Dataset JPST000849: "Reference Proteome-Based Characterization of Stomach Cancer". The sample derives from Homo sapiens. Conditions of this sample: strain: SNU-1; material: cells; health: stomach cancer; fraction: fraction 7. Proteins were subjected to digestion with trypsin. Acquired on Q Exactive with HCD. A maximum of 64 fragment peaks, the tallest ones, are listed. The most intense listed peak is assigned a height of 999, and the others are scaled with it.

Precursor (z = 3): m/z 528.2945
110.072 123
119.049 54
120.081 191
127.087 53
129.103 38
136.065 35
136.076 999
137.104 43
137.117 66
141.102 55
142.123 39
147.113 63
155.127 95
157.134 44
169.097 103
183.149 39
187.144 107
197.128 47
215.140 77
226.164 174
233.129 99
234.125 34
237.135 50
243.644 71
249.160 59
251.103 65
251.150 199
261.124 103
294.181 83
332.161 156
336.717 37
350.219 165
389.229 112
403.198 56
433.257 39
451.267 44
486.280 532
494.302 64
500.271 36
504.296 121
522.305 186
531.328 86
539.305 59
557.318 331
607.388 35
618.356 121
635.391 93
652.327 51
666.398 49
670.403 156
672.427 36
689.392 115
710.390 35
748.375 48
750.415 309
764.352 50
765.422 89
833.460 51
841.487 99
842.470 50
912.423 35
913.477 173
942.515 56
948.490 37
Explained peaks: 155.13 -> y1 +K(+8) | 226.16 -> y2 +A | 389.23 -> y3 +Y | 486.28 -> y4 +P | 243.64 -> y4 2+ | 557.32 -> y5 +A | 670.40 -> y6 +L | 833.46 -> y7 +Y | 948.49 -> y8 +D | 251.15 -> b2 +LH | 350.22 -> b3 +V | 451.27 -> b4 +T | 522.31 -> b5 +A | 635.39 -> b6 +L | 750.42 -> b7 +D | 913.48 -> b8 +Y | 137.12 -> y1-H2O | 433.26 -> b4-H2O | 504.30 -> b5-H2O | 141.10 -> internal AP-CO | 169.10 -> internal AP | 233.13 -> internal PY-CO | 237.14 -> internal HV | 261.12 -> internal PY | 332.16 -> internal APY | 403.20 -> internal APYA | 110.07 -> imm. H | 136.08 -> imm. Y
Best match: LHVTALDYLAPYAK(+8)
Match probability: 99%
Next best: none in contention
Mods: a heavy SILAC label on K14; Formula: C69[13C]6H115N15[15N]2O20; Precursor mass error: -1.9 ppm; Intensity explained: 68%; Bonds covered: 12 of 13; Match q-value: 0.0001; Neutral mass: 1581.862 Da; Order not fixed by the main ion series: L1-H2